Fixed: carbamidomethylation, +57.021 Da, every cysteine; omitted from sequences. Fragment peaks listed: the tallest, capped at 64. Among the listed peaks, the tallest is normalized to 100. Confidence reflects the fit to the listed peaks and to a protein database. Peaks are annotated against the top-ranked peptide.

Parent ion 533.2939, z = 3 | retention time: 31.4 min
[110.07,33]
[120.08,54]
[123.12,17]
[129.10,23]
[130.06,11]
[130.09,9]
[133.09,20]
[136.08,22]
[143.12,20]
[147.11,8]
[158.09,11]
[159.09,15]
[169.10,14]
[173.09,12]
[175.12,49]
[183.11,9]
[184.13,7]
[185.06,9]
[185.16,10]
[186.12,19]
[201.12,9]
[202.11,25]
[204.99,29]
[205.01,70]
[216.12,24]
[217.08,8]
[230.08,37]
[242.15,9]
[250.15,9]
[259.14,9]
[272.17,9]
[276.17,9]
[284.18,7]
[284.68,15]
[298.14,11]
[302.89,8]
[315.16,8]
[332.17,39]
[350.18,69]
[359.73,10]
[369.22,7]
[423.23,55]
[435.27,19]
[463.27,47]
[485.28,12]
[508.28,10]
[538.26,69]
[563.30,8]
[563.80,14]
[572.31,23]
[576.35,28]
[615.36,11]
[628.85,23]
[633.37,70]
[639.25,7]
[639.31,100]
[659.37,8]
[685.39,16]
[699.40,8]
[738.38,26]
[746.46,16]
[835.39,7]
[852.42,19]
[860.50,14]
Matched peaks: immonium H 110.07, immonium F 120.08, y(1)-NH3 158.09, y(1) 175.12, int. VT-H2O 183.11, int. VT 201.12, int. TD 217.08, y(2)-NH3 259.14, y(2) 276.17, int. NVT 315.16, b(3)-H2O 332.17, b(3) 350.18, y(3) 423.23, a(4) 435.27, b(4) 463.27, y(4) 538.26, b(5) 576.35, b(6)-H2O 615.36, b(6) 633.37, y(5) 639.31, y(6) 738.38, b(7) 746.46, y(7)-NH3 835.39, y(7) 852.42, b(8) 860.50
Top candidate: (+26.02)-VSHLLGINVTDFTR
How sure: high
Mods: an acetaldehyde adduct on the N-terminus | Backbone bonds with an ion: 11 of 13 | Protein's organism: Mus musculus | Residues whose order the peaks leave open: V1-H3

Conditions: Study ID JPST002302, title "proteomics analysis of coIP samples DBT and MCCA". Source species: Mus musculus. Conditions of this sample: treatment: anti-MCCA antibody pull-down. Peptides were produced with trypsin as the protease. For these measurements the instrument was Q Exactive and fragmentation was done by HCD.